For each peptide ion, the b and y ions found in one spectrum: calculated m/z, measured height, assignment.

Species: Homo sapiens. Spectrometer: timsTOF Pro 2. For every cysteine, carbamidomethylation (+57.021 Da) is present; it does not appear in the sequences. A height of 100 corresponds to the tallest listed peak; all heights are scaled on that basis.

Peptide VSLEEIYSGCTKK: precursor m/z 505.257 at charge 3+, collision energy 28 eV
275.208: 41.36 = y2
300.192: 49.83 = b3
376.255: 28.47 = y3
422.205: 12.20 = y7(2+)
429.234: 47.46 = b4
478.747: 36.94 = y8(2+)
536.286: 37.28 = y4
543.268: 70.17 = y9(2+)
558.277: 57.96 = b5
593.308: 41.70 = y5
607.790: 66.80 = y10(2+)
664.332: 98.29 = y11(2+)
671.361: 33.57 = b6
680.340: 100.00 = y6
707.848: 85.11 = y12(2+)
843.403: 52.20 = y7
956.487: 16.94 = y8
1085.530: 16.61 = y9
1214.572: 39.67 = y10

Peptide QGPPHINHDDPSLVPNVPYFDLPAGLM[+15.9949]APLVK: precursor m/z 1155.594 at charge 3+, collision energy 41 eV
630.336: 79.88 = b6
704.834: 81.05 = b13(2+)
754.368: 100.00 = b14(2+)
824.444: 76.32 = y15(2+)
873.979: 74.56 = y16(2+)
909.450: 74.56 = b17(2+)
979.526: 66.26 = y18(2+)
1012.586: 84.03 = y10
1227.098: 25.44 = b22(2+)

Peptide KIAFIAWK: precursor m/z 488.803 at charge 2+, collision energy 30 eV
313.223: 93.02 = b3
333.192: 39.94 = y2
404.229: 100.00 = y3
460.292: 28.56 = b4
517.313: 68.80 = y4
573.376: 41.70 = b5
644.413: 41.41 = b6
664.382: 32.37 = y5
735.419: 65.58 = y6
830.492: 10.50 = b7
848.503: 47.80 = y7

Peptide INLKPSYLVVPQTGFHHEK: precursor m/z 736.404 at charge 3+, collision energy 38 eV
228.134: 41.38 = b2
276.155: 48.34 = y2
413.214: 44.41 = y3
428.209: 35.03 = y7(2+)
465.276: 25.37 = b8(2+)
514.811: 26.88 = b9(2+)
540.765: 100.00 = y9(2+)
550.273: 27.49 = y4
590.299: 51.37 = y10(2+)
639.833: 51.66 = y11(2+)
653.398: 29.00 = b6
754.363: 35.64 = y6
816.461: 49.54 = b7
855.411: 32.93 = y7
869.949: 41.09 = y15(2+)
929.545: 43.21 = b8
983.469: 29.30 = y8
1028.614: 21.45 = b9
1047.560: 34.74 = y18(2+)
1080.522: 82.18 = y9
1127.682: 19.93 = b10
1179.591: 23.56 = y10

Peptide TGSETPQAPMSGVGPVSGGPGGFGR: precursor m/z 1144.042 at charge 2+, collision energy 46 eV
476.199: 60.55 = b5
590.305: 71.04 = y6
647.326: 49.34 = y7
701.310: 44.73 = b7
704.347: 84.86 = y8
772.347: 77.64 = b8
791.379: 80.91 = y9
1000.440: 61.18 = b10
1044.522: 61.18 = y12
1087.472: 100.00 = b11
1143.591: 79.59 = y13
1200.612: 54.59 = y14
1243.562: 62.50 = b13

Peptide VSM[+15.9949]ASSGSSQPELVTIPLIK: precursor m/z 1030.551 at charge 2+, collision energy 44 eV
405.180: 82.67 = b4
470.334: 85.99 = y4
492.212: 87.35 = b5
684.465: 100.00 = y6
723.298: 65.33 = b8
896.618: 58.64 = y8
938.388: 76.66 = b10
1035.441: 42.68 = b11
1122.713: 50.00 = y10

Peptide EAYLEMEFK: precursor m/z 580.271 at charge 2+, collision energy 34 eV
294.181: 77.83 = y2
364.150: 28.98 = b3
423.224: 54.49 = y3
554.264: 72.36 = y4
606.277: 28.59 = b5
683.307: 100.00 = y5
737.317: 24.51 = b6
796.391: 78.22 = y6
959.454: 35.40 = y7
1030.491: 24.32 = y8

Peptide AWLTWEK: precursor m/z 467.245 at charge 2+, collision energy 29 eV
258.124: 51.66 = b2
462.235: 43.12 = y3
563.282: 30.00 = y4
658.335: 42.09 = b5
676.366: 100.00 = y5
862.446: 21.67 = y6

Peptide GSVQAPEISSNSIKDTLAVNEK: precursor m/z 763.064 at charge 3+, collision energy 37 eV
372.188: 82.76 = b4
390.198: 41.53 = y3
443.225: 16.61 = b5
673.388: 34.47 = y6
753.394: 36.30 = y14(2+)
757.378: 77.54 = b15(2+)
774.436: 24.93 = y7
782.404: 3.38 = b8
809.936: 56.59 = y15(2+)
889.463: 58.45 = y8
922.984: 100.00 = y17(2+)
949.497: 30.47 = b19(2+)
958.502: 44.60 = y18(2+)
1017.557: 23.39 = y9
1022.531: 40.92 = y19(2+)
1070.511: 19.69 = b11
1130.642: 43.70 = y10